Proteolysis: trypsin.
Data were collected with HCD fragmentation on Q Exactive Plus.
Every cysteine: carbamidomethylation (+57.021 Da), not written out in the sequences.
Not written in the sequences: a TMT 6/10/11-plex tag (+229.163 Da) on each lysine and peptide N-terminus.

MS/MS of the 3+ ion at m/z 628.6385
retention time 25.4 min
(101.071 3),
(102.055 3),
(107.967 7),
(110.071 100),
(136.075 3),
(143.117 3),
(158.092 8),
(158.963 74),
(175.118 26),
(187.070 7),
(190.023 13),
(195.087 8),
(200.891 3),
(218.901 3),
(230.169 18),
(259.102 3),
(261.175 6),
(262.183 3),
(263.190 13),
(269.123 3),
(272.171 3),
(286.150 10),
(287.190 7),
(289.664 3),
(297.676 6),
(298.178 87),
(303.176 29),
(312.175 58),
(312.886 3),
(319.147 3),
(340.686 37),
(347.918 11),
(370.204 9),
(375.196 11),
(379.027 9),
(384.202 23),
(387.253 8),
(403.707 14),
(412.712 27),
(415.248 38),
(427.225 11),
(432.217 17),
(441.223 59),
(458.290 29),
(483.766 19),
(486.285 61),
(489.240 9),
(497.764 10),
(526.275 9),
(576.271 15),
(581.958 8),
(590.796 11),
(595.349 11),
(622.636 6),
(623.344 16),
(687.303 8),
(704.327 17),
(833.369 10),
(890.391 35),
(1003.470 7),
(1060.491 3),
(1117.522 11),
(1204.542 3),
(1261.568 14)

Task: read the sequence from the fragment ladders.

Precursor neutral mass is 1882.894 Da (m/z 628.6385, charge state 3+).

y ions, from the C-terminus, starting at water plus a proton (19.018):
y1 175.118: +156.100 = R
y2 303.176: +128.058 = Q
y3 432.217: +129.041 = E
y4 489.240: +57.023 = G
y5 576.271: +87.031 = S
y6 704.327: +128.056 = Q
y7 833.369: +129.042 = E
y8 890.391: +57.022 = G
y9 1003.470: +113.079 = L/I
y10 1060.491: +57.021 = G
y11 1117.522: +57.031 = G
y12 1204.542: +87.020 = S
y13 1261.568: +57.026 = G
Mass difference, last y ion to MH+: 622.33 = an open gap

With a proton (1.007) as the starting point, the b ladder from the N-terminus reads:
b1 287.190: +286.183 = G with the terminal +229.16
b2 415.248: +128.058 = Q
b3 486.285: +71.037 = A
b4 623.344: +137.059 = H

GQAHGSGGLGEQSGEQR is the matched peptide, and its calculated mass is 1882.908 Da. These steps cannot tell L from I.

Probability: 99%
Assignments:
immonium H 110.07
b3 486.29
b8²⁺ 441.22
b4²⁺ 312.18
b2 415.25
b5²⁺ 340.69
y8 890.39
y2 303.18
a3 458.29
b7²⁺ 412.71
y1 175.12
b6²⁺ 384.20
whole tag 230.17
y3 432.22
y6 704.33
b4 623.34
y5 576.27
b7-H2O²⁺ 403.71
y13 1261.57
y11 1117.52
b6-H2O²⁺ 375.20
b11²⁺ 590.80
a4 595.35
b9²⁺ 497.76
y7 833.37
y2-NH3 286.15
y4 489.24
b10²⁺ 526.28
int. HG 195.09
y1-NH3 158.09
y6-NH3 687.30
a2 387.25
int. GE 187.07
b1 287.19
y9 1003.47
precursor-H2O³⁺ 622.64
immonium Q 101.07
y12 1204.54
int. GSGG 259.10
immonium E 102.06
y10 1060.49